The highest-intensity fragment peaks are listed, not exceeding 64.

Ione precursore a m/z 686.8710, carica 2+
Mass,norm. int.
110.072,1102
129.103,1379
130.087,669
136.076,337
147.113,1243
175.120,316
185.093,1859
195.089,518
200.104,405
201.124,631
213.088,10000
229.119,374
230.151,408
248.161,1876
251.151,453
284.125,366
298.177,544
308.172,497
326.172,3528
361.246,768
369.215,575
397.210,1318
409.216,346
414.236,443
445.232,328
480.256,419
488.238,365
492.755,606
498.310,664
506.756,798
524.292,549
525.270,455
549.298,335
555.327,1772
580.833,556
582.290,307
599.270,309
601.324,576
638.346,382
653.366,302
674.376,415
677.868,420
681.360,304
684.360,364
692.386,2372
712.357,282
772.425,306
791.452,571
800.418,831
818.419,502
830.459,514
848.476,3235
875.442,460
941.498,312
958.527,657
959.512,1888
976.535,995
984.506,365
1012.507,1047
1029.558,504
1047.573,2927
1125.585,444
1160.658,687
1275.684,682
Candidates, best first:
#1 PDIAQGVHGHLTK: very strong
Calculated mass: 1371.7259 Da; Error: +1.1 ppm; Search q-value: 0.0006; Observed mass: 1371.727 Da; Residues the ladder does not order: none
Marked peaks: Imm-H (110.072); y1-H2O (129.103); y1-NH3 (130.087); y1 (147.113); a2 (185.093); internal HG (195.089); internal AQ (200.104); internal DI-CO (201.124); b2 (213.088); internal DI (229.119); y2-H2O (230.151); y2 (248.161); internal HL (251.151); a3 (298.177); internal GHL (308.172); b3 (326.172); y3 (361.246); a4 (369.215); b4 (397.210); internal HGHL (445.232); y9-NH3 2+ (480.256); y4 (498.310); b10 2+ (506.756); y10 2+ (524.292); b5 (525.270); y5 (555.327); y11 2+ (580.833); b6 (582.290); y12 2+ (638.346); a7 (653.366); y6-H2O (674.376); prec-H2O 2+ (677.868); b7 (681.360); y6 (692.386); y7 (791.452); b8 (818.419); y8-H2O (830.459); y8 (848.476); b9 (875.442); y9-H2O (958.527); y9-NH3 (959.512); y9 (976.535); a10 (984.506); b10 (1012.507); y10-H2O (1029.558); y10 (1047.573); b11 (1125.585); y11 (1160.658); y12 (1275.684)

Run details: Digest: trypsin. Fragmented using HCD.